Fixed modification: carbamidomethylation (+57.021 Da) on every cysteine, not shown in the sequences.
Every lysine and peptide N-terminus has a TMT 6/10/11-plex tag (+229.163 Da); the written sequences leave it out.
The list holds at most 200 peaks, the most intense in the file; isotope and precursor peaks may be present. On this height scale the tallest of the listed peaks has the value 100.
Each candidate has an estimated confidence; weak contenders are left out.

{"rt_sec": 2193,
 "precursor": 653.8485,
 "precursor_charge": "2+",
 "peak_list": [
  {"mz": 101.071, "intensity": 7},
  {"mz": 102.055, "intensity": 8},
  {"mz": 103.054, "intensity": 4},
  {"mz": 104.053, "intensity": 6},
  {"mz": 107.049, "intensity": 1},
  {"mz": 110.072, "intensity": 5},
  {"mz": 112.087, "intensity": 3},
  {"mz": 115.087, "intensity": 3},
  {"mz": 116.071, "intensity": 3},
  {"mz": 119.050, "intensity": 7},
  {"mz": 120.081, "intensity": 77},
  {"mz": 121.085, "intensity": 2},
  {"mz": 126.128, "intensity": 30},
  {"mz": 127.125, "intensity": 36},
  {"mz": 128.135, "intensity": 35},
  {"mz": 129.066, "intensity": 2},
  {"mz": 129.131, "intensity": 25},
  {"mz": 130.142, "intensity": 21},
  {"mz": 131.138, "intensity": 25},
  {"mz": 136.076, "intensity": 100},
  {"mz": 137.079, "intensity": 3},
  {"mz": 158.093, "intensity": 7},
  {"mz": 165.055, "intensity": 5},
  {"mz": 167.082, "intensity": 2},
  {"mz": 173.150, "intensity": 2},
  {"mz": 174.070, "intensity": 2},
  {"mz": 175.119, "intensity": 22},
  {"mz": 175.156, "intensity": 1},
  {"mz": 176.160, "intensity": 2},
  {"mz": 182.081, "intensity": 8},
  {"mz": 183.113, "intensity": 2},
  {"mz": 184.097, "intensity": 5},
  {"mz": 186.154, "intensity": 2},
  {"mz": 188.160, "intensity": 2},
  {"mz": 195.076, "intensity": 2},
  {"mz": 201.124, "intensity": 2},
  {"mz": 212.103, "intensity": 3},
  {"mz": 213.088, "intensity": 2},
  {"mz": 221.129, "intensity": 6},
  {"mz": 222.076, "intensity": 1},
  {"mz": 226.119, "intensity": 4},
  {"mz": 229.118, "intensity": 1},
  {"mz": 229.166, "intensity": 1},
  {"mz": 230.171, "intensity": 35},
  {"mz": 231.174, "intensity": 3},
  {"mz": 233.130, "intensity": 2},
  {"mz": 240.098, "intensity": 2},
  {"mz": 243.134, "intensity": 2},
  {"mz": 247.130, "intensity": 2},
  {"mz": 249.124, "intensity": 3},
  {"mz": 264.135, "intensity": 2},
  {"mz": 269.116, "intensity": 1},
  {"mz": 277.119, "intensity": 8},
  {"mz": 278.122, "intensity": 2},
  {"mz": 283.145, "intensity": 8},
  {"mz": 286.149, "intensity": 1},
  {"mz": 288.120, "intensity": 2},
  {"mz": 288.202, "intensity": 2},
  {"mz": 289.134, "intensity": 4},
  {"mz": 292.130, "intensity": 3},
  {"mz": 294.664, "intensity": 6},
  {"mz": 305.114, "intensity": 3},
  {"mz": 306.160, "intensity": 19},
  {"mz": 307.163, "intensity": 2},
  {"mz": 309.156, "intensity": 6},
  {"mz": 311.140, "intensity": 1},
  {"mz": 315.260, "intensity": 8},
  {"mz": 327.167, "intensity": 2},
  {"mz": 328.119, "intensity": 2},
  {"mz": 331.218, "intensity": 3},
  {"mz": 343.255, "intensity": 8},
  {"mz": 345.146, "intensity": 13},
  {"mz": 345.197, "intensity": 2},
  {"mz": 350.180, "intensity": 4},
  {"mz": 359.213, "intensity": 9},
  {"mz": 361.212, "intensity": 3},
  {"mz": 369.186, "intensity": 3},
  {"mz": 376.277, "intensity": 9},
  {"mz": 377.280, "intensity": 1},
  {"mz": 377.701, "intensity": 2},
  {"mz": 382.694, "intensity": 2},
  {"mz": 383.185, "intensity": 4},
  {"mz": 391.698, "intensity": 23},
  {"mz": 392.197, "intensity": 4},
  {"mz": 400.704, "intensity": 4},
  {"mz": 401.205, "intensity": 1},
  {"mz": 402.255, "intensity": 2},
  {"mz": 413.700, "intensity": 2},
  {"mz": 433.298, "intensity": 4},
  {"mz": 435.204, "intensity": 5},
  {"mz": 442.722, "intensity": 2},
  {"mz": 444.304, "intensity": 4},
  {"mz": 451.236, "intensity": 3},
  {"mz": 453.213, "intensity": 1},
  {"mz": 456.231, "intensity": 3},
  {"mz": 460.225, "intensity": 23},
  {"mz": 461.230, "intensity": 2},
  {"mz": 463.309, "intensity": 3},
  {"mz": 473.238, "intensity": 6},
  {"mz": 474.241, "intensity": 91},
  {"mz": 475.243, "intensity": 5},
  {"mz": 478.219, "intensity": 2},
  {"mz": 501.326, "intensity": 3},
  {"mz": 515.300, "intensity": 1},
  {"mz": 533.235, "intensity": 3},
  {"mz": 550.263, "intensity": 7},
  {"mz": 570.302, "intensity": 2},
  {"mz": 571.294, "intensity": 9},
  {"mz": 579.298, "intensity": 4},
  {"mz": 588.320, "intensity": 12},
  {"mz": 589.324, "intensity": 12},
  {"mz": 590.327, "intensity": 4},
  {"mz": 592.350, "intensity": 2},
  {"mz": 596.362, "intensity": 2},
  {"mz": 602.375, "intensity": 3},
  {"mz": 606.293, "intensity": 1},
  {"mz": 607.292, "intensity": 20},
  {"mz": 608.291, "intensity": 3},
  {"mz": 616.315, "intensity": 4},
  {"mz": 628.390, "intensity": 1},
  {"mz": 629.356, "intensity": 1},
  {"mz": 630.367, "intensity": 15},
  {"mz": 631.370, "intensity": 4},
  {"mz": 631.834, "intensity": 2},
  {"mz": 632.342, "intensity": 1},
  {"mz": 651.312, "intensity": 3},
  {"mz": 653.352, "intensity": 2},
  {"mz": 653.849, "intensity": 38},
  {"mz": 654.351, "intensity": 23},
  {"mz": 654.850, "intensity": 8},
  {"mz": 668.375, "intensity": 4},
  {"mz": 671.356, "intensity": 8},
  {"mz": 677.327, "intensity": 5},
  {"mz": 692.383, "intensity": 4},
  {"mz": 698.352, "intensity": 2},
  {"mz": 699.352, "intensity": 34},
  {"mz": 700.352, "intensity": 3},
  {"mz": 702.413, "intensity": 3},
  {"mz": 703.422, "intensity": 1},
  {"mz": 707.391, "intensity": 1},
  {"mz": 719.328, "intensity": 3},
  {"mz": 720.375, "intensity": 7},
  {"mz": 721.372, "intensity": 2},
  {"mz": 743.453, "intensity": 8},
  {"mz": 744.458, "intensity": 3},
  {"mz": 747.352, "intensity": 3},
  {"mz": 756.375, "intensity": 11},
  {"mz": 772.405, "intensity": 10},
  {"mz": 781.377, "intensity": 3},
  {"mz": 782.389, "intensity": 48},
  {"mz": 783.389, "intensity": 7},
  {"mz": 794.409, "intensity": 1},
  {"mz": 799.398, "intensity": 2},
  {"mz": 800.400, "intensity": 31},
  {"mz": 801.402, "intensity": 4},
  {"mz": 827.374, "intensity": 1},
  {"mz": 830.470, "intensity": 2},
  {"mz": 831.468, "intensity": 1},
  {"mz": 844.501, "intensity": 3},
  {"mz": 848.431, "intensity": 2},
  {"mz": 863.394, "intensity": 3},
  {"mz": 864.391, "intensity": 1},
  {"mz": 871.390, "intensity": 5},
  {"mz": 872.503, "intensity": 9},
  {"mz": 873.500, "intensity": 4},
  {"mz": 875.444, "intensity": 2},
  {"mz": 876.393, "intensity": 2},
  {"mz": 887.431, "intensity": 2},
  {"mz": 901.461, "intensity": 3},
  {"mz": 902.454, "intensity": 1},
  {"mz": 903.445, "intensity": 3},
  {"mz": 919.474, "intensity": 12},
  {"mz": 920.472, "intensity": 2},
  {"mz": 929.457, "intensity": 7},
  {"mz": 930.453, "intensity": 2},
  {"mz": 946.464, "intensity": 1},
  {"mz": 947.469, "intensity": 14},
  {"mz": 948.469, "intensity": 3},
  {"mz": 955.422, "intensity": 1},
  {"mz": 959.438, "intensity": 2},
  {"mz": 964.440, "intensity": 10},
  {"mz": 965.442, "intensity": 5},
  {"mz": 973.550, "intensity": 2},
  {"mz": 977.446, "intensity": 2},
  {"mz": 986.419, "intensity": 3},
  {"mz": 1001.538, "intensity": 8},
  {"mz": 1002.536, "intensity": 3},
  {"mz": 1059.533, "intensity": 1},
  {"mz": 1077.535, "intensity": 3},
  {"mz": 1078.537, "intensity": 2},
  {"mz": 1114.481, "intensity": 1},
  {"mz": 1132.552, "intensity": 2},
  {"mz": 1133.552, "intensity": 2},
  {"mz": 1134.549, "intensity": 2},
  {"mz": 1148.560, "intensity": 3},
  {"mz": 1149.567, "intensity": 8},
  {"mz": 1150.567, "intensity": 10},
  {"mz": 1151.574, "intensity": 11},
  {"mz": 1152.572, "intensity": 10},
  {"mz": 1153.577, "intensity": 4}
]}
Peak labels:
y1 +R 175.119
y2 +M 306.160
y3 +E 435.204
y5 +LE 677.327
y7 +GE 863.394
y8 +T 964.440
b1 +I 343.255
b2 +T 444.304
b3 +G 501.326
b4 +E 630.367
b5 +L 743.453
b6 +E 872.503
b7 +E 1001.538
y1-NH3 158.093
y2-NH3 289.134
a1 315.260
a4 602.375
a6 844.501
precursor^2 653.849
imm(E) 102.055
imm(M) 104.053
imm(R-NH3) 112.087
whole tag 230.171
tag reporter 126.128
tag reporter 127.125
tag reporter 128.135
tag reporter 129.131
tag reporter 130.142
tag reporter 131.138
whole tag M+1 231.174
y2 M+1 307.163
b4 M+1 631.370
precursor^2 M+1 654.351
precursor^2 M+2 654.850
b5 M+1 744.458
y7 M+1 864.391
b6 M+1 873.500
y8 M+1 965.442
b7 M+1 1002.536
Peptide: ITGELEEMR, probability 0.90
Chemical formula: C52[13C]4H96N13[15N]O19S
Monoisotopic mass: 1305.6801 Da
Bonds covered: 8 of 8
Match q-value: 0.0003
Source protein: Nesprin-3 (SYNE3, Q6ZMZ3)
Residues: 298-306

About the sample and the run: Taxonomy: Homo sapiens. The sample: run type: fraction series; material: synovial tissue; mixed groups: rheumatoid arthritis pools and osteoarthritis pools; extract: high pH reversed-phase peptide fraction. Digested with trypsin. Run on Q Exactive, fragmented with HCD.